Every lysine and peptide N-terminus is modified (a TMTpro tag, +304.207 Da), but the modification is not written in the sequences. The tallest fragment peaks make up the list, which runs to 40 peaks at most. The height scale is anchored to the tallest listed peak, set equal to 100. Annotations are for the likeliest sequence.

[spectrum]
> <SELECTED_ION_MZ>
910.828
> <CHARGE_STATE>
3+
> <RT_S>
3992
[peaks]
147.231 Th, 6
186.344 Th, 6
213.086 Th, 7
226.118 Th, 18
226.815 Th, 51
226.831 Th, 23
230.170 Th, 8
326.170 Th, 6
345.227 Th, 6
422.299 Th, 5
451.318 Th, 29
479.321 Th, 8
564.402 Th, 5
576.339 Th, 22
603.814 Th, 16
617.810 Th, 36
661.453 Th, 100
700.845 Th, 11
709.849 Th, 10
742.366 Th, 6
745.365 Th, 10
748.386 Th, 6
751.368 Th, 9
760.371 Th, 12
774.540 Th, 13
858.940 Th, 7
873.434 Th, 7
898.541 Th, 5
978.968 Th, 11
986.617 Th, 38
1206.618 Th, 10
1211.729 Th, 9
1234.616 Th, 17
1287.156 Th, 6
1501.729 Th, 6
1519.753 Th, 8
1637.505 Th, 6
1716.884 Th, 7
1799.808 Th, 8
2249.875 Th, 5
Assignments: {"451.318": "y(1)", "564.402": "y(2)", "661.453": "y(3)", "774.540": "y(4)", "986.617": "y(6)", "1211.729": "y(8)", "576.339": "b(2)", "748.386": "b(4)", "1234.616": "b(8)", "617.810": "b(8)^2", "709.849": "b(10)^2", "1519.753": "b(11)", "760.371": "b(11)^2", "978.968": "b(15)^2", "700.845": "b(10)-H2O^2", "1501.729": "b(11)-H2O", "751.368": "b(11)-H2O^2", "1206.618": "a(8)", "213.086": "internal PD", "226.118": "internal QP", "326.170": "internal PDI"}
Putative IDs:
1) RN[Deamidated]GDMLNQPSTPQPDIPLK, 99%
Mods: deamidation on N2
Elemental formula: C106[13C]14H198N28[15N]4O37S
Calculated mass: 2729.4667 Da
Bonds covered: 10 of 18
Measured neutral mass: 2729.462 Da

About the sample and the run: Proteins were cut into peptides with trypsin. Tandem mass spectra were obtained on Orbitrap Fusion Lumos.